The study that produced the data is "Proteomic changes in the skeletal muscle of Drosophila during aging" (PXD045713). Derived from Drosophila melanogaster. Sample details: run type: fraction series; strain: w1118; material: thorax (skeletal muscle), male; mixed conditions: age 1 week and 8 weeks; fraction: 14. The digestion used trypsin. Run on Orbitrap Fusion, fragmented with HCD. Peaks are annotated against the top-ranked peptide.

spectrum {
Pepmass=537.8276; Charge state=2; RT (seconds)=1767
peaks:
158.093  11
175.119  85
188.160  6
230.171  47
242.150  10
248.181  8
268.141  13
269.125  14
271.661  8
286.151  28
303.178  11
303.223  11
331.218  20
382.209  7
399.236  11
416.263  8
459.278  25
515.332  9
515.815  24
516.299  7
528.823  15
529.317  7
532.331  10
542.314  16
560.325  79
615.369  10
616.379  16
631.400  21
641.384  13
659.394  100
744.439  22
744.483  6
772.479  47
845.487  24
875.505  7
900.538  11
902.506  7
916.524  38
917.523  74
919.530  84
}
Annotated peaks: y1 +R at 175.119 | y2 +Q at 303.178 | y3 +I at 416.263 | y4 +V at 515.332 | y5 +T at 616.379 | y6 +Q at 744.439 | b1 +[+229.1629]-T at 331.218 | b2 +Q at 459.278 | b3 +T at 560.325 | b4 +V at 659.394 | b5 +I at 772.479 | b6 +Q at 900.538 | y1-NH3 at 158.093 | y2-NH3 at 286.151 | y3-NH3 at 399.236 | b3-H2O at 542.314 | b4-H2O at 641.384 | a1 at 303.223 | a3 at 532.331 | a4 at 631.400 | a5 at 744.483 | precursor-H2O^2 at 528.823 | precursor-NH3^2 at 529.317 | int(IQ) at 242.150 | tag ion at 230.171
Match: [+229.1629]-TQTVIQR [secure]
Modifications: a TMT 6/10/11-plex tag on the N-terminus; Formula: C43[13C]4H84N13[15N]O14; Error: +1.0 ppm; Matched intensity: 66%; Backbone bonds with an ion: 6 of 6; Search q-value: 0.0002; Neutral mass: 1073.641 Da